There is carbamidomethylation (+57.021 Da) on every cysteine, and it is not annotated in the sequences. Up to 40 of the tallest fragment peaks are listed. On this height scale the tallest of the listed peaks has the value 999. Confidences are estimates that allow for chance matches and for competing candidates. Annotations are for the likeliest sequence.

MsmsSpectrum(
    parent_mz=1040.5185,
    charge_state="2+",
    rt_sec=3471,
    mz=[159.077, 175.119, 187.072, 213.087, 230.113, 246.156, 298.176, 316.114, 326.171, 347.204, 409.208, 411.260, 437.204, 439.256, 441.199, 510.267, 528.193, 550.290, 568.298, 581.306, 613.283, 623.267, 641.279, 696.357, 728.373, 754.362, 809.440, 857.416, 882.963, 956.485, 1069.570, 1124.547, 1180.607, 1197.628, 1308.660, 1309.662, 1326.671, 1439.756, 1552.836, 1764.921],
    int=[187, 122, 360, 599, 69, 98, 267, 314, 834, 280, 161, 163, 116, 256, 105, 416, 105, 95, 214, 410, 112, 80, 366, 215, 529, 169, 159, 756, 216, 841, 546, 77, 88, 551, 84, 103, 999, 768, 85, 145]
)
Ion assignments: 175.119 [y1 +R], 246.156 [y2 +A], 347.204 [y3 +T], 510.267 [y4 +Y], 581.306 [y5 +A], 728.373 [y6 +F], 857.416 [y7 +E], 956.485 [y8 +V], 1069.570 [y9 +L], 1197.628 [y10 +Q], 1326.671 [y11 +E], 1439.756 [y12 +I], 1552.836 [y13 +I], 1764.921 [y15 +PD], 882.963 [y15^2], 187.072 [b2 +DA], 316.114 [b3 +E], 528.193 [b5 +PD], 641.279 [b6 +I], 754.362 [b7 +I], 1124.547 [b10 +EQL], 1180.607 [y10-17], 1308.660 [y11-18], 623.267 [b6-18], 159.077 [a2], 613.283 [a6], 213.087 [int(PD)], 326.171 [int(PDI)], 439.256 [int(PDII)], 568.298 [int(PDIIE)], 696.357 [int(PDIIEQ)], 1309.662 [y11-18 iso1]
Top hit: DAEPDIIEQLVEFAYTAR [0.99]
Precursor error: +3.1 ppm; Matched intensity: 91%; Protein: Kelch-like protein 7 (KLHL7, Q8IXQ5); Location: 89-106; Residues the ladder does not order: D1-A2, P4-D5

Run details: The sample is from Homo sapiens. Cleaved with trypsin. Fragmentation was carried out by HCD.